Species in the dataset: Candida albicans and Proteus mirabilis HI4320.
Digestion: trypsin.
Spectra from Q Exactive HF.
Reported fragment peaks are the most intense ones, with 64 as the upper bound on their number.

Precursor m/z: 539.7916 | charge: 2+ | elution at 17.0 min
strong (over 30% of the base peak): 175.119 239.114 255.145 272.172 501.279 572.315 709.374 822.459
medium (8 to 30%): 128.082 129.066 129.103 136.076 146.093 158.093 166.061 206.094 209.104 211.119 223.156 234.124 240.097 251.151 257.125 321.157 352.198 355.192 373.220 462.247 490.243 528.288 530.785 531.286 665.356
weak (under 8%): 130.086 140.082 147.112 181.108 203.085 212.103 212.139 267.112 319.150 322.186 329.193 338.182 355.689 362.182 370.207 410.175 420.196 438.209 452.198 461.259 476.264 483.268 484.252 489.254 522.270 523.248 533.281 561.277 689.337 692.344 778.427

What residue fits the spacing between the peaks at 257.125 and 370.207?
A gap of 113.082 fits leucine or isoleucine (L/I), residue mass 113.084.

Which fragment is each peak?
572.315 y5; 709.374 y6; 175.119 y1; 239.114 b2-H2O; 822.459 y7; 255.145 y2-NH3; 501.279 y4; 272.172 y2; 240.097 b2-NH3; 251.151 internal LH; 490.243 b4-NH3; 257.125 b2; 355.192 y6(2+); 209.104 internal HA; 223.156 internal LH-CO; 352.198 b3-H2O; 158.093 y1-NH3; 373.220 y3; 531.286 prec-H2O(2+) isotope; 530.785 prec-H2O(2+); 561.277 b5-NH3; 692.344 y6-NH3; 322.186 internal LHA; 181.108 internal HA-CO; 370.207 b3; 483.268 y4-H2O; 438.209 internal HAQT; 689.337 b6-NH3; 489.254 b4-H2O; 484.252 y4-NH3

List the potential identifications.
QQLHAQTPR
Confidence in the match: 99%

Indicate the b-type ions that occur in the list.
b2 and b3.

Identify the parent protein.
Exoribonuclease 2 (rnb, B4EW02, Proteus mirabilis), residues 13 to 21.

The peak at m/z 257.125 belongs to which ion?
The ion at m/z 257.125 is b2, corresponding to the first 2 residues (QQ), charge 1+.

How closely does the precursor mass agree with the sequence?
We calculate m/z 539.7912, so the error is +0.7 ppm.